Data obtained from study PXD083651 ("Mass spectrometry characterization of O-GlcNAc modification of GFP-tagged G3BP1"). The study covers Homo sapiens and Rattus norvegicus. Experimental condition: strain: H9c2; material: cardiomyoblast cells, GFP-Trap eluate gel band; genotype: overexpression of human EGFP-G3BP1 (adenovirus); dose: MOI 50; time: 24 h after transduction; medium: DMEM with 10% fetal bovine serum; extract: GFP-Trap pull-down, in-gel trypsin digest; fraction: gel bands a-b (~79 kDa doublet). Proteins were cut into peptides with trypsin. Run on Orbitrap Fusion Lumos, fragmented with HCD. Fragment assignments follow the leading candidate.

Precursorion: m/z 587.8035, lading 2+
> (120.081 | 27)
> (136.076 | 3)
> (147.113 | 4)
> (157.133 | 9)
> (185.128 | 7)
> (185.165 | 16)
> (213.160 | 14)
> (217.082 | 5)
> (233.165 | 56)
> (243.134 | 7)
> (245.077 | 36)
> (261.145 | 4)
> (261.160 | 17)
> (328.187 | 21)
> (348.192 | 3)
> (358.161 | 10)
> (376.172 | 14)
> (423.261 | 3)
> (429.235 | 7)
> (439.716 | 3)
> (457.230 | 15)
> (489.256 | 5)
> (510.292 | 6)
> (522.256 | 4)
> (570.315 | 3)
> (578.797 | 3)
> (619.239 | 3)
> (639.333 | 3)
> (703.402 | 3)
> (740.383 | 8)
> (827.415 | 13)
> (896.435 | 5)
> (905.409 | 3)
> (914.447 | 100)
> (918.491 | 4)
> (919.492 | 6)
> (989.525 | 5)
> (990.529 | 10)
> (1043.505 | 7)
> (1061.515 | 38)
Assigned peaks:
immonium F	120.08
immonium Y	136.08
y1	147.11
ES internal	217.08
a2	233.17
b2	261.16
b3	348.19
y3	423.26
y4	510.29
y9-18^2	522.26
p-18^2	578.80
y5	639.33
y6	740.38
y7	827.42
y8-18	896.44
y8	914.45
y9-18	1043.51
y9	1061.52
Best hit: IFSSTESYLK (0.99)
Elemental formula: C54H83N11O18
Share of listed intensity explained: 60%
Backbone bonds with an ion: 8 of 9
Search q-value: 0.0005
From protein: Nuclear cap-binding protein subunit 1 (Ncbp1, Q56A27)
Species: Rattus norvegicus
Measured neutral mass: 1173.592 Da
Stretches of unproven order: Y8-L9